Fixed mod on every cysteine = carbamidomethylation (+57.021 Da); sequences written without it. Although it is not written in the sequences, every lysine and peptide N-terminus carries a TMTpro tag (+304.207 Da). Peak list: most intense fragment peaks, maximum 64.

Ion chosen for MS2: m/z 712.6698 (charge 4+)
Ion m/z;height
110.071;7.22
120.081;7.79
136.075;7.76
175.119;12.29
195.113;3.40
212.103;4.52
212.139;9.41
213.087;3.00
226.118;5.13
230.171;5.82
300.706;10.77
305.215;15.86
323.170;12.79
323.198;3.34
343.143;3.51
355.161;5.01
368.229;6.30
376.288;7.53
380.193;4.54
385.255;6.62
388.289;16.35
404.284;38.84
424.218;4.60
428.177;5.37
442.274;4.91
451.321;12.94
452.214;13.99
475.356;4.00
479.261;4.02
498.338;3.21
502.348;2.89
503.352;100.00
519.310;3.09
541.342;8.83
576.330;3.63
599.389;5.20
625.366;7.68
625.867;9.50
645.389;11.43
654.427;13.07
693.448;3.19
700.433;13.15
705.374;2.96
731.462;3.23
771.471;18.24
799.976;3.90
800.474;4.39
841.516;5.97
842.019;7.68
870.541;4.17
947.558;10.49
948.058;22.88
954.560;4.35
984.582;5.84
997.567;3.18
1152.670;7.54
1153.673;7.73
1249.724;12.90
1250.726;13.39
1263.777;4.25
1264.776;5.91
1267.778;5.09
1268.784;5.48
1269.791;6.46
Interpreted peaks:
y1 +R	175.12
y3 +PI	385.26
y4 +L	498.34
y5 +T	599.39
y6 +T	700.43
y7 +A	771.47
y8 +V	870.54
y9 +N	984.58
y11 +PA	1152.67
y12 +P	1249.72
y12++	625.37
y13++ +K	841.52
y15++ +PD	947.56
b1 +V	404.28
b2 +V	503.35
b6	954.56
b9++ +PDK	799.98
y3-NH3	368.23
y10-H2O++	519.31
a1	376.29
a2	475.36
int PP	195.11
int PD	213.09
int PQ	226.12
int PPQ	323.17
int PQE	355.16
int PPAN	380.19
int PPQE	452.21
int PPANV	479.26
int PDK	645.39
tag ion	305.22
y12++ M+1	625.87
b9++ M+1	800.47
y13++ M+1	842.02
y15++ M+1	948.06
y11 M+1	1153.67
y12 M+1	1250.73
Top candidate: VVPPQEPDKPPANVATTLPIR
Posterior probability: 99%
Modified residues: only the fixed ones | Calculated monoisotopic mass: 2846.6515 Da | Explained intensity: 71% | Bonds covered: 14 of 20 | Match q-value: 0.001 | Taxon: Homo sapiens | Peptide ends: one end was not made by the enzyme | Residues the ladder does not order: P3-E6, P7-D8, P11-A12, P19-I20

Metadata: Organism(s): Homo sapiens. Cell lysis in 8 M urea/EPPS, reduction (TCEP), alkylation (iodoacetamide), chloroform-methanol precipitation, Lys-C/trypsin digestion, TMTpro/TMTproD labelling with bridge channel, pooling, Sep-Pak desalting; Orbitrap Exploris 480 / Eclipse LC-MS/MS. Sample conditions: material: cells. The peptides result from digestion with trypsin. Which fragmentation method? HCD.